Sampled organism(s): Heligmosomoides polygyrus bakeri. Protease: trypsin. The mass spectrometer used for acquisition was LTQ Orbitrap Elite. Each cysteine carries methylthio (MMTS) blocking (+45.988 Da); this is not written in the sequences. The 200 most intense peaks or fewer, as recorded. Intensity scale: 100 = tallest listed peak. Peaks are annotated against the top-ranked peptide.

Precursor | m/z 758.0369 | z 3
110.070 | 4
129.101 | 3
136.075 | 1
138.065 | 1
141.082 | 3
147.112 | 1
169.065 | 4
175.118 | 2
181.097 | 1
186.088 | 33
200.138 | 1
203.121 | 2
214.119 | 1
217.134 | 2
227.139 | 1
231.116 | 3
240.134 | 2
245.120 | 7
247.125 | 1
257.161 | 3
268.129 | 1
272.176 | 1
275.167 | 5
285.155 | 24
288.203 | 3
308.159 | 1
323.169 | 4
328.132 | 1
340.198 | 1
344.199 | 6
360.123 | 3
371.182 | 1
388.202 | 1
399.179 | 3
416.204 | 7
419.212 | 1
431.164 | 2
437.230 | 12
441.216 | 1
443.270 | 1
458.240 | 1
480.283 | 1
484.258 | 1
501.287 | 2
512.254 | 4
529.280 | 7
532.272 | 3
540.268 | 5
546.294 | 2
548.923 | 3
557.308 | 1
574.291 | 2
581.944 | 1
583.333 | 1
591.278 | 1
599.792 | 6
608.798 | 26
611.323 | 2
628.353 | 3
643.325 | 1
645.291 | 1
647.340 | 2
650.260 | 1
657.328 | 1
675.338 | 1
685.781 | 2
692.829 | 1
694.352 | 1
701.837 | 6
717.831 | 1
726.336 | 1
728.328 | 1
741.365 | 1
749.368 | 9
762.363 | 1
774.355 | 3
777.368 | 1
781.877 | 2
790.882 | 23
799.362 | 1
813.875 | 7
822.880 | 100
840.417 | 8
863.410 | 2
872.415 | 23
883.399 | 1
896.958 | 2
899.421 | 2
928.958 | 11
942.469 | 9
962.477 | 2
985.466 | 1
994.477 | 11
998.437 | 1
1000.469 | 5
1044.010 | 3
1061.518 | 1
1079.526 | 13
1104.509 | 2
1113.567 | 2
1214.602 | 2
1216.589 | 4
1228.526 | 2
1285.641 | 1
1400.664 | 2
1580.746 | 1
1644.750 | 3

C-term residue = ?
It is lysine (K).

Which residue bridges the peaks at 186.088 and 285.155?
A difference of 99.067 is observed; it matches valine (V), residue mass 99.068.

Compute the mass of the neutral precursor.
2271.089 Da, obtained as 3 × (m/z − 1.00728).

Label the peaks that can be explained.
147.11 -> y1 +K | 647.34 -> y6 | 762.36 -> y7 +D | 899.42 -> y8 +H | 1000.47 -> y9 +T | 1214.60 -> y11 +TI | 1285.64 -> y12 +A | 643.33 -> y12^2+ | 1400.66 -> y13 +D | 774.36 -> y14^2+ +M[Oxidation] | 1644.75 -> y15 +P | 822.88 -> y15^2+ | 872.42 -> y16^2+ +V | 928.96 -> y17^2+ +L | 994.48 -> y18^2+ +M | 1044.01 -> y19^2+ +V | 186.09 -> b2 +AN | 285.16 -> b3 +V | 529.28 -> b5 +ML | 628.35 -> b6 +V | 129.10 -> y1-H2O | 1580.75 -> y15-CH4SO | 790.88 -> y15-CH4SO^2+ | 813.88 -> y15-H2O^2+ | 840.42 -> y16-CH4SO^2+ | 863.41 -> y16-H2O^2+ | 896.96 -> y17-CH4SO^2+ | 962.48 -> y18-CH4SO^2+ | 985.47 -> y18-H2O^2+ | 268.13 -> b3-NH3 | 512.25 -> b5-NH3 | 611.32 -> b6-NH3 | 257.16 -> a3 | 501.29 -> a5 | 200.14 -> int AK | 203.12 -> int VM-CO | 214.12 -> int NV | 231.12 -> int VM | 344.20 -> int VML | 360.12 -> int PM[Oxidation]D | 443.27 -> int VMLV | 458.24 -> int NVML | 645.29 -> int PM[Oxidation]DATI | 110.07 -> H immonium

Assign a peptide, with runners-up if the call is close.
* ANVMLVPM[Oxidation]DATITHDDDAAKK: 99%